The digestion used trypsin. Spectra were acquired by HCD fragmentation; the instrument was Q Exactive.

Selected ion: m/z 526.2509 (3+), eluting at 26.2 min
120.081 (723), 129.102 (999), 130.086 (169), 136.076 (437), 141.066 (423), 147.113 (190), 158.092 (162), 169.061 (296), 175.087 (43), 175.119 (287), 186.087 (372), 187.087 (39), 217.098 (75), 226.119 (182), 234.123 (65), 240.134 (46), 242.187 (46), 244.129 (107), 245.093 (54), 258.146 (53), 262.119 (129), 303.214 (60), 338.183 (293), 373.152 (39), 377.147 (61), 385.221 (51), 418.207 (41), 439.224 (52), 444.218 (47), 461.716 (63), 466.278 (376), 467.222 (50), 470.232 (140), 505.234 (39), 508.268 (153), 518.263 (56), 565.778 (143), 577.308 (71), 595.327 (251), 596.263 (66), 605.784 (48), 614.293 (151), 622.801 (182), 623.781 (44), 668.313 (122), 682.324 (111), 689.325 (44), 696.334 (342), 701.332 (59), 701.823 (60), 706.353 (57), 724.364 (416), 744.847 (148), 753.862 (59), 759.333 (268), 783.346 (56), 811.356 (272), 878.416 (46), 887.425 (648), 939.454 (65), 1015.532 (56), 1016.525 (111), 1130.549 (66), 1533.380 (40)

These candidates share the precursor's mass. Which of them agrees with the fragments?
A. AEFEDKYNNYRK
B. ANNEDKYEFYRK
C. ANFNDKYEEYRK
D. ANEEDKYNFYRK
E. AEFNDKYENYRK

C

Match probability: 99%
Annotation: 147.113 y1, 303.214 y2, 466.278 y3, 595.327 y4, 724.364 y5, 887.425 y6, 444.218 y6^2, 1015.532 y7, 508.268 y7^2, 1130.549 y8, 565.778 y8^2, 622.801 y9^2, 696.334 y10^2, 186.087 b2, 129.102 y1-18, 130.086 y1-17, 577.308 y4-18, 706.353 y5-18, 614.293 y9-17^2, 744.847 y11-17^2, 169.061 b2-17, 158.092 a2, 234.123 internal NF-28, 244.129 internal DK, 262.119 internal NF, 377.147 internal FND, 120.081 imm F, 136.076 imm Y